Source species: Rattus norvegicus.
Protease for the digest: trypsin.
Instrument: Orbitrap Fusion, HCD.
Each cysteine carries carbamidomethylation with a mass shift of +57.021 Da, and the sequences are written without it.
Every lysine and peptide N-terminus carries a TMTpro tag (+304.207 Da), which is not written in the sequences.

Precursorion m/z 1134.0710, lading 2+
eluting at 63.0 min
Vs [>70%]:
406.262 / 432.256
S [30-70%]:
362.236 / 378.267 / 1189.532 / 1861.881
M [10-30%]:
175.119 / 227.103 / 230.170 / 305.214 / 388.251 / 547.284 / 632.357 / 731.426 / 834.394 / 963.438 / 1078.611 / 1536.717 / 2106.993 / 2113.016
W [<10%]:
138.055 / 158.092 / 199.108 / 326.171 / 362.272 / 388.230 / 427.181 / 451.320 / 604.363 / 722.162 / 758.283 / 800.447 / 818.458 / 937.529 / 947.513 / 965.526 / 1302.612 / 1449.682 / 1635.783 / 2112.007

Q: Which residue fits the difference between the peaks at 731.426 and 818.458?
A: The residue mass of serine (S) is 87.032, which matches the gap of 87.032.

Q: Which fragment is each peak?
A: 175.12 is y1 +R | 432.26 is y4 +TGV | 547.28 is y5 +D | 834.39 is y8 +ASE | 963.44 is y9 +E | 1189.53 is y11 +PE | 1302.61 is y12 +L | 1449.68 is y13 +F | 1536.72 is y14 +S | 1635.78 is y15 +V | 1861.88 is y17 +PE | 406.26 is b1 +T | 632.36 is b3 +PE | 731.43 is b4 +V | 818.46 is b5 +S | 965.53 is b6 +F | 1078.61 is b7 +L | 158.09 is y1-NH3 | 800.45 is b5-H2O | 947.51 is b6-H2O | 378.27 is a1 | 604.36 is a3 | 937.53 is a6 | 199.11 is int PE-CO | 227.10 is int PE | 326.17 is int PEV | 427.18 is int PEEA | 305.21 is intact tag

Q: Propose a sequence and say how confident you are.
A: TPEVSFLPEEASEDTGVR
Reliability: 99%

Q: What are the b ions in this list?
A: b1, b3, b4, b5, b6 and b7.

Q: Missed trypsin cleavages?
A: It has none.

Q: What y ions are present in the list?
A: y1, y4, y5, y8, y9, y11, y12, y13, y14, y15 and y17.